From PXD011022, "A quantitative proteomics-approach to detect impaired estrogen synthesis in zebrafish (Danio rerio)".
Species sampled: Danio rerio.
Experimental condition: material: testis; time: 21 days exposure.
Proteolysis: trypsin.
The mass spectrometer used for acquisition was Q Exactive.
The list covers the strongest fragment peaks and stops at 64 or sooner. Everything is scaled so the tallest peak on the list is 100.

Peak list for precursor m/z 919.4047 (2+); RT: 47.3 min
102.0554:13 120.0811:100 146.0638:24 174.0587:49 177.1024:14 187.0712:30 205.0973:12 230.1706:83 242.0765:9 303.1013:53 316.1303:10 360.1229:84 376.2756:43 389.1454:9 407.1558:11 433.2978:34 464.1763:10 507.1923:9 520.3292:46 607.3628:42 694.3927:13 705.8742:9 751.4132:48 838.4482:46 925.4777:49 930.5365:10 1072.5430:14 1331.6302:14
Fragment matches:
102.0554 imm E
120.0811 imm F
146.0638 a1
174.0587 b1
177.1024 internal-GF-CO
187.0712 internal-EG
205.0973 internal-GF
230.1706 whole tag
303.1013 b2
360.1229 b3
376.2756 y1
407.1558 internal-FGSD
433.2978 y2
507.1923 b4
520.3292 y3
607.3628 y4
694.3927 y5
751.4132 y6
838.4482 y7
925.4777 y8
1072.5430 y9
1331.6302 y12
ID: (+42.01)-MEGFGSDFSSGSSSGK(+229.16) - almost certain
PTMs: acetylation on the N-terminus and a TMT 6/10/11-plex tag on K16
Error: -4.9 ppm
Intensity explained: 94%
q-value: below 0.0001
Protein match: Mitochondrial import inner membrane translocase subunit Tim13 (timm13, Q6DGJ3)